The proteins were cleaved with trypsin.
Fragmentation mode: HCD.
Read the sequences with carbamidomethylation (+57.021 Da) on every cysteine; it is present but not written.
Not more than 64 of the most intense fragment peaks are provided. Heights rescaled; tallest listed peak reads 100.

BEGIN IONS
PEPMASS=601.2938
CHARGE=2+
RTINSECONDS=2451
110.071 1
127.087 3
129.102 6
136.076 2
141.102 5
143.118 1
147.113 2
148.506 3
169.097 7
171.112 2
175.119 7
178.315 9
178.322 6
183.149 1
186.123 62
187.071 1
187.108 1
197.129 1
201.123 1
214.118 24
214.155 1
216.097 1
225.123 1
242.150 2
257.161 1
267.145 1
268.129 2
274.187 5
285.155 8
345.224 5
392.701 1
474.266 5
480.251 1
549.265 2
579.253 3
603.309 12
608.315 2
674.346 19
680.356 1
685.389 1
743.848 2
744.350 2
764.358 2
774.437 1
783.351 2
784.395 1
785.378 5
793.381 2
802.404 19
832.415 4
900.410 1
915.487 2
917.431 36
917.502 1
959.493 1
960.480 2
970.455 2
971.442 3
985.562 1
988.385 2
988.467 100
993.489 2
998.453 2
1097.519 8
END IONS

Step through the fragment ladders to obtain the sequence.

The precursor appears at m/z 601.2938 with charge 2+; its neutral mass is 1200.573 Da.

y series, C-terminal end first, starting from the mass of water plus a proton (19.018):
y1 175.119: +156.101 = R
y2 274.187: +99.068 = V
y3 345.224: +71.037 = A
y4 474.266: +129.042 = E
y5 603.309: +129.043 = E
y6 674.346: +71.037 = A
y7 802.404: +128.058 = Q
y8 917.431: +115.027 = D
y9 988.467: +71.036 = A
MH+ - last y ion: 213.11 = a gap consistent with G + R, or N + V

Reading the b ions from the N-terminus, with a proton (1.007) as the start:
b2 214.118: +213.111 = a gap consistent with G + R, or N + V
b3 285.155: +71.037 = A

From these steps alone: [gap 213.111]ADQAEEAVR.

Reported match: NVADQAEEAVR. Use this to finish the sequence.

- NV: calculated 213.111, observed 213.111
The peptide's calculated mass is 1200.573 Da.

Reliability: high, 99%
Peak annotations: internal VA-CO 143.118, internal VA 171.112, y1+ 175.119, a2+ 186.123, internal AD 187.071, b2+ 214.118, a3+ 257.161, b3-H2O+ 267.145, b3-NH3+ 268.129, y2+ 274.187, b3+ 285.155, y3+ 345.224, y7-H2O++ 392.701, y4+ 474.266, y5+ 603.309, y6+ 674.346, y7-H2O+ 784.395, y7-NH3+ 785.378, y7+ 802.404, y8-NH3+ 900.410, y8+ 917.431, y9-H2O+ 970.455, y9-NH3+ 971.442, y9+ 988.467